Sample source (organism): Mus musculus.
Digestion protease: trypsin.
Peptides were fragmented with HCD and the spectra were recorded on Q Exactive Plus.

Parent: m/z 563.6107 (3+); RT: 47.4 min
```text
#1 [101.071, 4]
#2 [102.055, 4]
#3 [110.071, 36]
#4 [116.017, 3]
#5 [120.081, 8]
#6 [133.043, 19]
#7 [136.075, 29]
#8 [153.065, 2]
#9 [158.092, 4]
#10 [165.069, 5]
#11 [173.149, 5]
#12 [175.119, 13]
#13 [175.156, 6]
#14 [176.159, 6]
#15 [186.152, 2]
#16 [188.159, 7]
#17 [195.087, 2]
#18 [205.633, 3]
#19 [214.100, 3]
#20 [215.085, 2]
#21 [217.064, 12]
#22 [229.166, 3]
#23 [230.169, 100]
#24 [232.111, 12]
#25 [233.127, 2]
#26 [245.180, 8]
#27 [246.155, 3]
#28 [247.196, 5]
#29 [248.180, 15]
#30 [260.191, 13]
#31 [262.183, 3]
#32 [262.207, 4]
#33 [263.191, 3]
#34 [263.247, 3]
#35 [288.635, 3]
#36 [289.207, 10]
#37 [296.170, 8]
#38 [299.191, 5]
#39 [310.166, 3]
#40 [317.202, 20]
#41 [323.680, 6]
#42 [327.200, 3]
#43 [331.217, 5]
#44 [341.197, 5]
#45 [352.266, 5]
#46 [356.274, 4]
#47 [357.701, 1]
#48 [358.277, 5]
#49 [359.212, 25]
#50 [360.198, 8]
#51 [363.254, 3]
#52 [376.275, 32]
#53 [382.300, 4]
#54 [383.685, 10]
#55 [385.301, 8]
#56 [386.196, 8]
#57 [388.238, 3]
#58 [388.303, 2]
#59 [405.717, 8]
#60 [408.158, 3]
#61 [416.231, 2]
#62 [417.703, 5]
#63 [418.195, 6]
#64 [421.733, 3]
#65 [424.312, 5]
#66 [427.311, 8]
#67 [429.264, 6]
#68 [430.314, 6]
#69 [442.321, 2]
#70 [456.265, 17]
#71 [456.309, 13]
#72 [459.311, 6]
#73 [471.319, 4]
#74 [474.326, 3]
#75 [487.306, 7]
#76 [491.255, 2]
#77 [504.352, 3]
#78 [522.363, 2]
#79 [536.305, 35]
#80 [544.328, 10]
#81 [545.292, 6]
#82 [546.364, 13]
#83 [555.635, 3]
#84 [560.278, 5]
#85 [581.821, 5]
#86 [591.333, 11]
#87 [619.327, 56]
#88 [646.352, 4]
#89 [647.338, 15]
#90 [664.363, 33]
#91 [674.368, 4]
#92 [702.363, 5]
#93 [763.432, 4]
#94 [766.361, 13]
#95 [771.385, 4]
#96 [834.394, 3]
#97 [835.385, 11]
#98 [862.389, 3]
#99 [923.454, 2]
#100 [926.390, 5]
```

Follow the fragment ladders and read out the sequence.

The 3+ precursor at m/z 563.6107 corresponds to a neutral mass of 1687.810 Da.

Start at 19.018 (water plus a proton) and follow the y series from the C-terminus:
y1 376.275: +357.257 = K(+229.16)
y2 536.305: +160.030 = C(+57.02)
y3 664.363: +128.058 = Q
y4 763.432: +99.069 = V
y5 923.454: +160.022 = C(+57.02)
Taking the last y ion from MH+ leaves 765.36 = a stretch that the mass alone does not identify

b series (read from the N-terminus; start 1.007, a proton):
b1 359.212: +358.205 = E with the terminal +229.16
b2 456.265: +97.053 = P
b3 619.327: +163.062 = Y
b4 766.361: +147.034 = M(+15.99)
b5 926.390: +160.029 = C(+57.02)

Peptide matched to the spectrum: (tmt)-EPYM(ox)C(cam)VQC(cam)K(tmt), computed mass 1687.814 Da.

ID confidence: 0.99
Assignments: Imm-Q at 101.071, Imm-E at 102.055, Imm-C(cam) at 133.043, Imm-Y at 136.075, cleaved tag at 230.169, a1 at 331.217, b1 at 359.212, y1 at 376.275, int(PYM(ox)) at 408.158, b2 at 456.265, y2 at 536.305, a3 at 591.333, b3 at 619.327, y3-H2O at 646.352, y3-NH3 at 647.338, y3 at 664.363, b4-CH4SO at 702.363, y4 at 763.432, b4 at 766.361, b5-CH4SO at 862.389, y5 at 923.454, b5 at 926.390